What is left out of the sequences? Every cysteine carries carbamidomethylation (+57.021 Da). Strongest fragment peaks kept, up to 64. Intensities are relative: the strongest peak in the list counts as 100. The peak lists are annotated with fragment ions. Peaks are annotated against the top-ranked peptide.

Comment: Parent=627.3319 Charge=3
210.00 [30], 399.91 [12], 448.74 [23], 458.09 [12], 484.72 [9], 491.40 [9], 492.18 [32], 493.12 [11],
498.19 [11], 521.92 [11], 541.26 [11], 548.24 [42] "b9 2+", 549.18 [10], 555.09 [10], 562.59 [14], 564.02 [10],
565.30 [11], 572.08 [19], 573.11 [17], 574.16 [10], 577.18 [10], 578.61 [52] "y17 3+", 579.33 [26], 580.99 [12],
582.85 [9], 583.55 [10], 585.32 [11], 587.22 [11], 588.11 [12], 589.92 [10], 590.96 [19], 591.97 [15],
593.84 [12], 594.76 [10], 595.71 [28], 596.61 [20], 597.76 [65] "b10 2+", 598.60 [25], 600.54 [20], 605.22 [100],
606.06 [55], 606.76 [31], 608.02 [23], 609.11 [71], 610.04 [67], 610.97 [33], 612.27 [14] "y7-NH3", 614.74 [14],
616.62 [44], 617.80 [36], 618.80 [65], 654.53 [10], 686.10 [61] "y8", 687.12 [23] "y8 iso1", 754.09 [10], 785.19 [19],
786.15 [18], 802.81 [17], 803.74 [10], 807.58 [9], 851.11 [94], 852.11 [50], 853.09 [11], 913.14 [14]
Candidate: M(ox)KELIHQAQVGGPSAAAR
Conf.: 90%
Mods: oxidation on M1 | Elemental formula: C79H134N26O25S | Explained intensity: 16% | Backbone bonds with an ion: 3 of 17 | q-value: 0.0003 | Residues the ladder does not order: K2-Q9, G11-R18

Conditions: Untargeted LC-MS runs of samples labelled Opuntia (prickly pear cactus), in two groups coded E and EndoR that were acquired on different occasions. For digestion, trypsin was used. For these spectra the fragmentation method was CID. Expect fragment mass errors of up to 0.5 m/z.